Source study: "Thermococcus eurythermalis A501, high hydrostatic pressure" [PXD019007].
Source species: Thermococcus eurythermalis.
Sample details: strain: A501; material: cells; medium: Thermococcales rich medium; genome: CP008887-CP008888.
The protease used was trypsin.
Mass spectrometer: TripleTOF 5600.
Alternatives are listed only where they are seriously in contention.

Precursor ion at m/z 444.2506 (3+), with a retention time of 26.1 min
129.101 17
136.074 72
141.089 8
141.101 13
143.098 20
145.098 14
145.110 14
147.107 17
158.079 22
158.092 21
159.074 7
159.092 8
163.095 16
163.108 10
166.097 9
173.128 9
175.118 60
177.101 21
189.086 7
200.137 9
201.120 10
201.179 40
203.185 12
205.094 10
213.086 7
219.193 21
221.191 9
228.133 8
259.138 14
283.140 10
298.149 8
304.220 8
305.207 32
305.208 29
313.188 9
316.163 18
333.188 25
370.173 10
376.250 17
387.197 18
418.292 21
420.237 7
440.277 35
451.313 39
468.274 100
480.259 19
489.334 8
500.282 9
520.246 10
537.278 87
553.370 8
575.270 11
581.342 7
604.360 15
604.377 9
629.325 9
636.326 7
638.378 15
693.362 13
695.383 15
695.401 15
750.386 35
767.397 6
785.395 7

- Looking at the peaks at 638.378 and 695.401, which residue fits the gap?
  Subtraction gives 57.023, which matches the residue mass of glycine (G) (57.021).

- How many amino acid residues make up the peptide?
  The peptide is 10 residues long.

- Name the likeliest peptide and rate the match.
  [+304.2054]-YLGGVGFGTR
Match probability: 99%

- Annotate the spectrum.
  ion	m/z
y1	175.118
y3	333.188
y4	480.259
y5	537.278
y7	693.362
y8	750.386
b1	468.274
b3	638.378
b4	695.401
y1-NH3	158.092
y2-NH3	259.138
y3-NH3	316.163
y5-NH3	520.246
a1	440.277
a2	553.370
internal-GT	159.074
internal-GF-CO	177.101
internal-GF	205.094
internal-LGG	228.133
Y immonium	136.074

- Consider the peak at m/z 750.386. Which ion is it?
  Peak at m/z 750.386, assigned y8: the last 8 residues (GGVGFGTR), charge 1+.

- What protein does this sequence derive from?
  Aldehyde:ferredoxin oxidoreductase (TEU_10675, A0A097QWD5), residues 34 to 43.

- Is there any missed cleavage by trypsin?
  Zero.